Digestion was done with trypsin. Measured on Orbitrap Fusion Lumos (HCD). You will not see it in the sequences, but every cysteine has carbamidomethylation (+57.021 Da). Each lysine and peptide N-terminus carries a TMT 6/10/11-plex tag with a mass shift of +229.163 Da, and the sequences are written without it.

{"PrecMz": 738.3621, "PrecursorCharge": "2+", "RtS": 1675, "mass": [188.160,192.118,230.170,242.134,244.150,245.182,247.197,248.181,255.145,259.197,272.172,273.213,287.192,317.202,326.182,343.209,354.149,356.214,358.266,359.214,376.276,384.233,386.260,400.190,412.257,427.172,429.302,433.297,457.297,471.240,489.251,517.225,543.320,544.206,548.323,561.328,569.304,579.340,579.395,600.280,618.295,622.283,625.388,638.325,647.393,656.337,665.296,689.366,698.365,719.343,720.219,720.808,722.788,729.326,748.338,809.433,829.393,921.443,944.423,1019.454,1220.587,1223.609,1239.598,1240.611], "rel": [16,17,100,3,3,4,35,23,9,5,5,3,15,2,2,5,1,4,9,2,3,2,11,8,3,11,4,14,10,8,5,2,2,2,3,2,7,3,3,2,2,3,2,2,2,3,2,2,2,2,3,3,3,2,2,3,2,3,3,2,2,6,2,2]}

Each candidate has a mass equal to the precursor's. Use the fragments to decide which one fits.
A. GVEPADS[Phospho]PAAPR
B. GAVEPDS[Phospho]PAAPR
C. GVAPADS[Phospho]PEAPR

GVAPADS[Phospho]PEAPR (C). Ion matches (b and y): 4 for A, 4 for B and 7 for C.

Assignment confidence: near certain, 99%
Identified fragments:
y2: 272.172
y3: 343.209
y5: 569.304
b1: 287.192
b2: 386.260
b3: 457.297
b5: 625.388
y2-17: 255.145
y3-17: 326.182
y6-98: 638.325
y9-98: 921.443
b7-98: 809.433
a1: 259.197
a2: 358.266
a3: 429.302
prec-98^2: 689.366
cleaved tag: 230.170